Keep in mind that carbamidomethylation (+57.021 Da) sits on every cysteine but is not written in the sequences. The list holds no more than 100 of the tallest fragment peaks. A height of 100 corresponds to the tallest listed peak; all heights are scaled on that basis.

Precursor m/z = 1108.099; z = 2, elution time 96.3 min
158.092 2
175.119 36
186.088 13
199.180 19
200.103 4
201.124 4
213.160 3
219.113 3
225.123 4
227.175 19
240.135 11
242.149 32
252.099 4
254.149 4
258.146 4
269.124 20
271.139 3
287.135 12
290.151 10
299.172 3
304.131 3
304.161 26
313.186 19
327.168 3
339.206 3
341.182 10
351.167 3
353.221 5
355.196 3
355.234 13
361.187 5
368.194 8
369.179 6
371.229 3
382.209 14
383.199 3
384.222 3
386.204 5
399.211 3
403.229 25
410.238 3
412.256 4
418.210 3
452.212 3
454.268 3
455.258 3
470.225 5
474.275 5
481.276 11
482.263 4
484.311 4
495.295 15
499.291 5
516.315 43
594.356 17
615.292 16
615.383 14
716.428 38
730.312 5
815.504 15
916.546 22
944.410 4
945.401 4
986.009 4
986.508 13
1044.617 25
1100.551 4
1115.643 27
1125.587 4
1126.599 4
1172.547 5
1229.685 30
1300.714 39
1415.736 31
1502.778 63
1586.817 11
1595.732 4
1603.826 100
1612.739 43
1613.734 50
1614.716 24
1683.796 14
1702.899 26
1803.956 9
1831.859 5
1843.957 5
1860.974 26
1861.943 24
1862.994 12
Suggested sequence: ILQGTVTSDANAQTVTVLVER [0.99]
PTMs: none
Theoretical neutral mass: 2214.1856 Da
Explained intensity: 67%
Bond coverage: 19 of 20
Protein: Small ribosomal subunit protein uS17 (rpsQ, Q5LW49)
Location: 5-25
Organism: Ruegeria pomeroyi
Measured neutral mass: 2214.183 Da
Identified fragments: y(1)-NH3 at 158.092, y(1) at 175.119, internal QG at 186.088, a(2) at 199.180, internal AQ at 200.103, internal TV at 201.124, internal VL at 213.160, b(2) at 227.175, internal GTV-H2O at 240.135, internal LQ at 242.149, internal GTV at 258.146, y(2)-NH3 at 287.135, internal LQG at 299.172, y(2) at 304.161, b(3) at 355.234, y(3)-NH3 at 386.204, y(3) at 403.229, b(4) at 412.256, b(5)-H2O at 495.295, y(4)-NH3 at 499.291, y(4) at 516.315, b(6)-H2O at 594.356, y(5) at 615.383, y(6) at 716.428, y(7) at 815.504, y(8) at 916.546, y(19)-H2O^2+ at 986.009, b(10) at 986.508, y(9) at 1044.617, b(11) at 1100.551, y(10) at 1115.643, y(11) at 1229.685, y(12) at 1300.714, y(13) at 1415.736, y(14) at 1502.778, y(15)-NH3 at 1586.817, y(15) at 1603.826, y(16) at 1702.899, y(17) at 1803.956, y(18)-NH3 at 1843.957, y(18) at 1860.974

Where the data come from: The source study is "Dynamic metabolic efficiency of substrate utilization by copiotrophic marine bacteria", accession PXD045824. Organisms in this study: Alteromonas macleodii and Ruegeria pomeroyi DSS-3. Conditions of this sample: strain: DSS-3; material: cells; medium: acetate. Digestion: trypsin. Measured on Orbitrap Fusion.